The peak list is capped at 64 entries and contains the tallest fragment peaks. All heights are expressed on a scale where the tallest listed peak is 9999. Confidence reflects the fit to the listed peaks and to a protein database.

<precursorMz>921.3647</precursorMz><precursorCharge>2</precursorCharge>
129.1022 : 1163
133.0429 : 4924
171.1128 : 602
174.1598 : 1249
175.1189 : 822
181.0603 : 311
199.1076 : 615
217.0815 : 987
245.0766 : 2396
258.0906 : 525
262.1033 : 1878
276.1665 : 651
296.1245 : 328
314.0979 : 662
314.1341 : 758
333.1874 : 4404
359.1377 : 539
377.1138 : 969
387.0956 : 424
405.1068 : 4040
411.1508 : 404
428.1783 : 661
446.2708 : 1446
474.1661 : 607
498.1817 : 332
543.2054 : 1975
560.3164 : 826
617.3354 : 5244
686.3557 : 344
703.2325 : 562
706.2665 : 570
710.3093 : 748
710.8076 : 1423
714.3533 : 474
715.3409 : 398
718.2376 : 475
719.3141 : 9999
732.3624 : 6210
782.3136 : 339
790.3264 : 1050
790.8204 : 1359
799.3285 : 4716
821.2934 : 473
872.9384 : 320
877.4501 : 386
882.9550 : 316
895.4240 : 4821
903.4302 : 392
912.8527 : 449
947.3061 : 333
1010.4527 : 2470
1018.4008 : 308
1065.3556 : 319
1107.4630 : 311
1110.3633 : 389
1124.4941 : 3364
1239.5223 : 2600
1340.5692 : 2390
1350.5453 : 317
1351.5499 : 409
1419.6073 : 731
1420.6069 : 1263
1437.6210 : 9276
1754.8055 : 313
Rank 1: DEC[+57.0215]PTDNDYN[+0.9840]GNIGTR [almost certain, 99%]
Mods: carbamidomethylation on C3 and deamidation on N10 | Molecular formula: C72H108N22O33S | Error: -1.2 ppm | Bonds covered: 14 of 15 | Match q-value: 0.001 | Source protein: Low-affinity Zn(2+) transporter (ZRT2, A0A1D8PGN5) | Organism: Candida albicans | Measured neutral mass: 1840.715 Da | Order taken from the database: D1-E2
Fragment ions: immonium C(cam) at 133.0429, int(IG) at 171.1128, y1 at 175.1189, int(PT) at 199.1076, a2 at 217.0815, b2 at 245.0766, int(C[+57.0215]P) at 258.0906, y2 at 276.1665, int(PTD-H2O) at 296.1245, int(PTD) at 314.1341, y3 at 333.1874, int(C[+57.0215]PT) at 359.1377, a3 at 377.1138, b3-H2O at 387.0956, b3 at 405.1068, int(PTDN) at 428.1783, y4 at 446.2708, int(C[+57.0215]PTD) at 474.1661, int(PTDND) at 543.2054, y5 at 560.3164, y6 at 617.3354, int(PTDNDY) at 706.2665, y13-H2O++ at 710.3093, y13-NH3++ at 710.8076, y7-H2O at 714.3533, y7-NH3 at 715.3409, b6 at 718.2376, y13++ at 719.3141, y7 at 732.3624, y14-H2O++ at 790.3264, y14-NH3++ at 790.8204, y14++ at 799.3285, y8 at 895.4240, prec-NH3++ at 912.8527, b8 at 947.3061, y9 at 1010.4527, y10-NH3 at 1107.4630, b9 at 1110.3633, y10 at 1124.4941, y11 at 1239.5223, y12 at 1340.5692, y13-H2O at 1419.6073, y13-NH3 at 1420.6069, y13 at 1437.6210

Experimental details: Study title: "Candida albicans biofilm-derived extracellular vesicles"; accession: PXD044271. organism=Candida albicans. Recorded for this sample: strain: SC5314; material: biofilm-derived extracellular vesicles; medium: RPMI 1640 with HEPES; time: 48 h biofilm growth. Digested with trypsin. The peptides were measured on Q Exactive HF.